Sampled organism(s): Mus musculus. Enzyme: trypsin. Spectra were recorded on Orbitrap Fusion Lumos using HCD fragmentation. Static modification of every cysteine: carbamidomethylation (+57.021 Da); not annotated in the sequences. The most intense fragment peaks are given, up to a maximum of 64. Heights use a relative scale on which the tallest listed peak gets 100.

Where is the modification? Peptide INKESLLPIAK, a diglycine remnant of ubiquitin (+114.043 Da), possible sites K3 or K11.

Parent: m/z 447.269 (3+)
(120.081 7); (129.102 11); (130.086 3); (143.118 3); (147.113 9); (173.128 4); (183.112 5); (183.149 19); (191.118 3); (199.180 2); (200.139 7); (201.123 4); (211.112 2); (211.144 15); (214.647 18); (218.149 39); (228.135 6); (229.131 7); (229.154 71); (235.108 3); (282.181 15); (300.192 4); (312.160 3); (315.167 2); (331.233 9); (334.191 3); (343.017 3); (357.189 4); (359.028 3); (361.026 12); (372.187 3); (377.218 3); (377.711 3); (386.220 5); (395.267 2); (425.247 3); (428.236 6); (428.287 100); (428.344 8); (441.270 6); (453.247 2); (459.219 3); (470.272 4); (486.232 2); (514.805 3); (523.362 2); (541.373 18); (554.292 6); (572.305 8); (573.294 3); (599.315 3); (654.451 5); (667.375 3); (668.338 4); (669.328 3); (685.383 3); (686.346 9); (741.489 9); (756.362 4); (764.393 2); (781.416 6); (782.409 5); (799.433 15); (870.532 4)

K3 fits y_2+ at 218.149, y_4+ at 428.287 and y_5+ at 541.373; the alternative, K11, fails to. The peptide is INK[+114.0429]ESLLPIAK, with the modification on K3.

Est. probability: 0.99
Interpreted peaks: 428.29 = y_4+, 218.15 = y_2+, 183.15 = int LP-CO, 541.37 = y_5+, 214.65 = y_4++, 282.18 = int PIA, 799.43 = b_6+, 211.14 = int LP, 129.10 = y_1-H2O+, 331.23 = y_3+, 686.35 = b_5+, 741.49 = y_7+, 147.11 = y_1+, 572.31 = int K[+114.0429]ESL, 200.14 = a_2+, 781.42 = b_6-H2O+, 228.14 = b_2+, 441.27 = p-H2O+++, 654.45 = y_6+, 782.41 = b_6-NH3+, 470.27 = b_3+, 668.34 = b_5-H2O+, 870.53 = y_8+, 201.12 = y_2-NH3+, 357.19 = int NK[+114.0429], 130.09 = y_1-NH3+, 669.33 = b_5-NH3+, 372.19 = int K[+114.0429]E, 599.32 = b_4+, 459.22 = int K[+114.0429]ES, 486.23 = int NK[+114.0429]E, 453.25 = b_3-NH3+, 395.27 = int LPIA